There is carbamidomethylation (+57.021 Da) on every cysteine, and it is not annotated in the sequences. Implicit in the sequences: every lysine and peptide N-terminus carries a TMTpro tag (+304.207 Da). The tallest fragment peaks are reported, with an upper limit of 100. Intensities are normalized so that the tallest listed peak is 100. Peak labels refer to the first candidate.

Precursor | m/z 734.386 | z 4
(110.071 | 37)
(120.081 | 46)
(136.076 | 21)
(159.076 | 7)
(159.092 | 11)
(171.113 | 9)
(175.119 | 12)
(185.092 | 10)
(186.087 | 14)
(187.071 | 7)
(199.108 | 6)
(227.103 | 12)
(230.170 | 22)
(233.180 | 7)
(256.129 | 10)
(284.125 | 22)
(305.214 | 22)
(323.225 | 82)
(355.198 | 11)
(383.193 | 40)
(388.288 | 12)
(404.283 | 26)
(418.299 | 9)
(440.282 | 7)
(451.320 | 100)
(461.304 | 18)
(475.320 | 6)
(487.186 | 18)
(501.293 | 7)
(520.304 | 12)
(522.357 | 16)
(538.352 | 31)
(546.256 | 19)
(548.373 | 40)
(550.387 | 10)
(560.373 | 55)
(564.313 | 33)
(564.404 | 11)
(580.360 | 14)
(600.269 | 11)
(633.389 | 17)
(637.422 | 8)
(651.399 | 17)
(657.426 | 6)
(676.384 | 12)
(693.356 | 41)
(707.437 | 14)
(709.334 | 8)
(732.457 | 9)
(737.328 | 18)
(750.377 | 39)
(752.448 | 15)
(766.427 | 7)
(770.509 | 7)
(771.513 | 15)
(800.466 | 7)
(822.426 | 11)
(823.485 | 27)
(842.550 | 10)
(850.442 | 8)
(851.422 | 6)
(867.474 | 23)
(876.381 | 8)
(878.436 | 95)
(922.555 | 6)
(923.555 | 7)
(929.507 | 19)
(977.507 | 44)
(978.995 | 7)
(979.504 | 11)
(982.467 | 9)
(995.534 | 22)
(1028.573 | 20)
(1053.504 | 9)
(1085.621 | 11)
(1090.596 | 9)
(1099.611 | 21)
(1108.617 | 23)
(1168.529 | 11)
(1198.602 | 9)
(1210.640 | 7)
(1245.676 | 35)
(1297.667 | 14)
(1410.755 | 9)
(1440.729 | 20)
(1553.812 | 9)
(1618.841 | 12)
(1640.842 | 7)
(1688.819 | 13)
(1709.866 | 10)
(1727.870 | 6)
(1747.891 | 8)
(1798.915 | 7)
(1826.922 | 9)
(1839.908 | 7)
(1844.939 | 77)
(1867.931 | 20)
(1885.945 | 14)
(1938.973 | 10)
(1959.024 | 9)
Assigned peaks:
imm H: 110.071
whole tag: 305.214
b1+: 404.283
y1+: 451.320
internal-PEME: 487.186
b2+: 564.313
y2+: 580.360
internal-PEMEI: 600.269
y3-H2O+: 633.389
y3+: 651.399
b3+: 693.356
internal-PEMEIH: 737.328
b4+: 750.377
y4+: 766.427
y5-NH3+: 850.442
y5+: 867.474
b5+: 878.436
b6+: 977.507
y6+: 995.534
b7+: 1090.596
y7+: 1108.617
y8+: 1245.676
y11+: 1618.841
y12+: 1747.891
a13+: 1798.915
b13+: 1826.922
y13+: 1844.939
Best match: VCEGQVLPEMEIHLQTDAEK
Reliability: high, 99%
Close rivals: none
Modifications: only the fixed ones; Calculated mass: 2933.5124 Da; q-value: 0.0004; Protein: Heat shock protein 75 kDa, mitochondrial (Trap1, Q5XHZ0); Observed mass: 2933.515 Da

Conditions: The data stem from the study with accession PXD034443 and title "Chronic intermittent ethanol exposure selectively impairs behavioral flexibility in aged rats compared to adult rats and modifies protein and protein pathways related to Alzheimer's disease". The biological material was derived from Rattus norvegicus. Sample conditions: material: hippocampus; time: young adult (8 weeks old at start); tmt mix: ethanol gavage and water gavage rats; fraction: 18. Digestion: trypsin. The data come from Q Exactive HF.